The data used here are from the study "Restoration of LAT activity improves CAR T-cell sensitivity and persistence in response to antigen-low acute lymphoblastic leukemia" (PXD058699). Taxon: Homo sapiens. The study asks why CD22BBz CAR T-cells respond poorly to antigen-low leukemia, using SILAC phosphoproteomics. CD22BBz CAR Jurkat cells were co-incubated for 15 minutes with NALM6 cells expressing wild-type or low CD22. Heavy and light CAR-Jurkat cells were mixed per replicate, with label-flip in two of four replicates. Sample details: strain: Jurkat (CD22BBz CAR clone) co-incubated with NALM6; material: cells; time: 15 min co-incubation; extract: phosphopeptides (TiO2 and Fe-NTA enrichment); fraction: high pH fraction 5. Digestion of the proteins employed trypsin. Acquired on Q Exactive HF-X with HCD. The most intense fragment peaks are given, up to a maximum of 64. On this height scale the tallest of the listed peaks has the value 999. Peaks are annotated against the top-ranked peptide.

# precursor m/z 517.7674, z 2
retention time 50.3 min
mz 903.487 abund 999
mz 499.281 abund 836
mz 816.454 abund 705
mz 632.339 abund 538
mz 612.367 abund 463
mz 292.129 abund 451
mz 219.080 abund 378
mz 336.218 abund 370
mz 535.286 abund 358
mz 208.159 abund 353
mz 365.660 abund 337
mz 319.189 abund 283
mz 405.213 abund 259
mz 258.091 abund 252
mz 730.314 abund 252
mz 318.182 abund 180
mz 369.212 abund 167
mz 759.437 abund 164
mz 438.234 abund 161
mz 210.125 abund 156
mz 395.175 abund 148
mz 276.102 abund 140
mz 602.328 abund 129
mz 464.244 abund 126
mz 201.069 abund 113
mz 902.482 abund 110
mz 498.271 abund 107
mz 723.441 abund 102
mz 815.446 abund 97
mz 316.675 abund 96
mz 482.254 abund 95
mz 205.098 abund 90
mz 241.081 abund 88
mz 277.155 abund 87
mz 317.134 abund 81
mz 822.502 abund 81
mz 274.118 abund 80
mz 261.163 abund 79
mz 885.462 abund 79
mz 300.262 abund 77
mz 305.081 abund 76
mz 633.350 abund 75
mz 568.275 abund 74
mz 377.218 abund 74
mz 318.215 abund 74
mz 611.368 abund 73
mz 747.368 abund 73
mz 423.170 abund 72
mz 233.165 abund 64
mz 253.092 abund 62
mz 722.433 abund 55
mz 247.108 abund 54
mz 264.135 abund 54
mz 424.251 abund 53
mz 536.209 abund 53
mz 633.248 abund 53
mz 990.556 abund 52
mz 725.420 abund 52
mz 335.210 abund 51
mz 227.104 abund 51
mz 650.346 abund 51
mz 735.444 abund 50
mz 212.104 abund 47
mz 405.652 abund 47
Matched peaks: b2-H2O at 201.07, internal GF at 205.10, y2 at 208.16, b2 at 219.08, b3-H2O at 258.09, internal YQ-CO at 264.14, b3 at 276.10, internal IY at 277.16, internal YQ at 292.13, internal GFI at 318.18, y3-NH3 at 319.19, y3 at 336.22, a4 at 395.18, internal IYQ at 405.21, b4 at 423.17, y4-NH3 at 482.25, y4 at 499.28, y5 at 612.37, y6 at 759.44, y7 at 816.45, y8 at 903.49
Peptide call: MSGFIYQGK[+4.0251]
ID confidence: secure, 99%
Alternative assignments: none found
Formula: C47H67[2H]4N11O13S; Theoretical neutral mass: 1033.5205 Da; Explained intensity: 58%; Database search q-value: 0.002; Order not fixed by the main ion series: G8-K9